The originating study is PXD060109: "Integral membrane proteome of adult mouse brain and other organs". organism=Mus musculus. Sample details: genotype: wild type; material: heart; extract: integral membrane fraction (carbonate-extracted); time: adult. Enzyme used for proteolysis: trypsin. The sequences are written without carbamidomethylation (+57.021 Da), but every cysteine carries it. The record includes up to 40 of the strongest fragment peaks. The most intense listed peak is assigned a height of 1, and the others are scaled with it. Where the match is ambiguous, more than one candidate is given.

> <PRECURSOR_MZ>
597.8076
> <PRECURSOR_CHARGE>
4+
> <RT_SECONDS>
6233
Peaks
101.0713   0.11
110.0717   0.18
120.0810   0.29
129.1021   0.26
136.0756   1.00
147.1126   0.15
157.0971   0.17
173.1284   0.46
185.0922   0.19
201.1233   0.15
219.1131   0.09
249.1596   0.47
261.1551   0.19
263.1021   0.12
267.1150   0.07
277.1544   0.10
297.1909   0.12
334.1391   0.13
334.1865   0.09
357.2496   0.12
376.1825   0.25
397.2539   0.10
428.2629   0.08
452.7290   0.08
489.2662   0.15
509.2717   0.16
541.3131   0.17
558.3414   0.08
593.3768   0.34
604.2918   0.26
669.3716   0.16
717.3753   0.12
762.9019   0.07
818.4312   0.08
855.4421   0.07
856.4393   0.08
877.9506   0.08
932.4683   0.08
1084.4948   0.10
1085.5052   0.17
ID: YLPSPAKPDPNLYNTLDLN(deam)GGK
Estimated probability: 0.90
Alternative assignments: nothing close
Calculated monoisotopic mass: 2387.2009 Da
Error: +0.2 ppm
Matched intensity: 47%
Bonds covered: 9 of 21
Order taken from the database: Y1-L2, P3-Y13
Fragment ions: 136.0756: Imm-Y; 249.1596: a(2); 604.2918: y(6); 129.1021: y(1)-H2O; 376.1825: y(4); 261.1551: y(3); 509.2717: internal PAKPD; 147.1126: y(1); 489.2662: y(5); 717.3753: y(7); 297.1909: internal PAK; 277.1544: b(2); 932.4683: y(9); 818.4312: y(8)